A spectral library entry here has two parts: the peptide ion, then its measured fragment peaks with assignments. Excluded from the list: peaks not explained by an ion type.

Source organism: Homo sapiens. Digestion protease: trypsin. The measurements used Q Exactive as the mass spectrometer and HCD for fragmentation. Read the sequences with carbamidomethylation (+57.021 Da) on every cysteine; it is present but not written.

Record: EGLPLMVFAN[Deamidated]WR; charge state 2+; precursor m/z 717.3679
120.08  0.015 = imm F
159.08  0.017 = a2+
159.09  0.012 = imm W
169.06  0.075 = b2-H2O+
175.12  0.066 = y1+
183.15  0.336 = internal LP-CO
187.07  0.216 = b2+
211.14  0.323 = internal LP
217.14  0.010 = internal LM-CO
245.13  0.013 = internal LM
272.16  0.022 = a3+
282.15  0.017 = b3-H2O+
300.16  0.033 = b3+
342.18  0.154 = internal PLM
344.17  0.020 = y2-NH3+
361.20  1.000 = y2+
379.20  0.055 = b4-H2O+
397.21  0.020 = b4+
441.25  0.057 = internal PLMV
458.22  0.011 = y3-H2O+
476.23  0.059 = y3+
482.30  0.016 = a5+
492.28  0.053 = b5-H2O+
510.30  0.011 = b5+
547.26  0.069 = y4+
567.79  0.087 = y9++
588.32  0.015 = internal PLMVF
613.34  0.023 = a6+
623.33  0.014 = b6-H2O+
641.34  0.012 = b6+
659.36  0.010 = internal PLMVFA
694.33  0.200 = y5+
793.40  0.180 = y6+
924.44  0.229 = y7+
1037.53  0.059 = y8+
1134.58  0.137 = y9+
Conf.: 99%